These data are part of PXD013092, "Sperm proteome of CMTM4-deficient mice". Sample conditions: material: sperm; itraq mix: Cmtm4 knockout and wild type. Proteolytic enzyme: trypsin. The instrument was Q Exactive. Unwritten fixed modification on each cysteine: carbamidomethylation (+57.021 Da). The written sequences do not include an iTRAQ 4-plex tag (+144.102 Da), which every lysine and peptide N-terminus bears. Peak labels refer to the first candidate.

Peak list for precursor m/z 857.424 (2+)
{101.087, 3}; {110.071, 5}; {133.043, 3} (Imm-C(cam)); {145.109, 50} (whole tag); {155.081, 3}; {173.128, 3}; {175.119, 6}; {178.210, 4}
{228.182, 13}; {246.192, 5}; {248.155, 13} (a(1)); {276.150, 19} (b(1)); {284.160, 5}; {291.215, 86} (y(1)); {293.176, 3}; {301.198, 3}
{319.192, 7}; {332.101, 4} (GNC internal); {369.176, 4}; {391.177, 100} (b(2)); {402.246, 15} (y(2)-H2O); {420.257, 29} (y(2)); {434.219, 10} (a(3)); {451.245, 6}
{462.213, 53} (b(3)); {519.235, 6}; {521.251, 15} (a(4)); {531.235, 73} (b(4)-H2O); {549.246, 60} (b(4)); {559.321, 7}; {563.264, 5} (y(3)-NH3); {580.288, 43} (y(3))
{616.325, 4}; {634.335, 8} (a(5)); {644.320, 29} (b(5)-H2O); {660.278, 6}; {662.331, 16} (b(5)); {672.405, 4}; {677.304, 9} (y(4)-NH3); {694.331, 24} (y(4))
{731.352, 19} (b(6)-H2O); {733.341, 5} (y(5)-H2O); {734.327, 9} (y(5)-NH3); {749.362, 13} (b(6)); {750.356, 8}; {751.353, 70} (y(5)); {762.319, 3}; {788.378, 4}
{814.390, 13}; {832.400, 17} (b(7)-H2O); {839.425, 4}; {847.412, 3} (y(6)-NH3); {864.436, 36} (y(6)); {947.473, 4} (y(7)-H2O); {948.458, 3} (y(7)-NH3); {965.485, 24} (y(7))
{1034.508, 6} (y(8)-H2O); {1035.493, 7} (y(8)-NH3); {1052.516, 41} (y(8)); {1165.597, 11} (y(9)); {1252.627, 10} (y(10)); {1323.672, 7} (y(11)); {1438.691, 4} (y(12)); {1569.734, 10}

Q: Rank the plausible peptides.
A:
* MDASLSTLGNCEK (secure, 99%)

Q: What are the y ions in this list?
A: y1, y2, y3, y4, y5, y6, y7, y8, y9, y10, y11 and y12.

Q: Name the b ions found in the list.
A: b1, b2, b3, b4, b5 and b6.

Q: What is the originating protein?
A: Dynein axonemal light chain 1 (Dnal1, Q05A62), residues 40 to 52.

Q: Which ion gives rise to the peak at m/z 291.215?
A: That peak, m/z 291.215, is y(1): the last residue (K), charge 1+.